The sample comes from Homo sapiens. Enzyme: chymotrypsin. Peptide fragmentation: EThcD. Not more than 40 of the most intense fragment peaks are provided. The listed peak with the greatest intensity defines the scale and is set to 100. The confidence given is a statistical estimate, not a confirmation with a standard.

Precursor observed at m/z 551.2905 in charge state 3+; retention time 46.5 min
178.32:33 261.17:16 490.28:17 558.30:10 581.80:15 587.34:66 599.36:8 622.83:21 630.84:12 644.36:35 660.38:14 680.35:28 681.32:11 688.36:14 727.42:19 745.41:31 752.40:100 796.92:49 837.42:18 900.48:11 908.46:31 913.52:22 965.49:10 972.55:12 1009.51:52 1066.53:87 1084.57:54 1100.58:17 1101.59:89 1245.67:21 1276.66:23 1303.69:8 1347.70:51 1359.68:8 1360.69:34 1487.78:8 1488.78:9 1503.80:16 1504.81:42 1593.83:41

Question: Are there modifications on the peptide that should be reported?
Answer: No modifications to list.

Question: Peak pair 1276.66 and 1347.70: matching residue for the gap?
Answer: Taking the difference yields 71.04, in agreement with alanine (A), residue mass 71.04.

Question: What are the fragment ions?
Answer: 752.40 c_14²⁺, 1066.53 c_10, 587.34 z_5, 1009.51 c_9, 1347.70 c_13, 644.36 z_6, 1360.69 z_13+H, 908.46 c_8, 745.41 z_7, 680.35 z_13²⁺, 1276.66 c_12, 1245.67 z_12+H, 622.83 z_12²⁺, 837.42 c_7, 490.28 y_4, 1503.80 c_14, 581.80 b_11²⁺, 688.36 y_13²⁺, 660.38 y_6, 630.84 y_12²⁺, 972.55 z_9, 681.32 c_6, 1359.68 z_13

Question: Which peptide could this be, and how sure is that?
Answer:
  IYDASNRATGIPARF: 0.99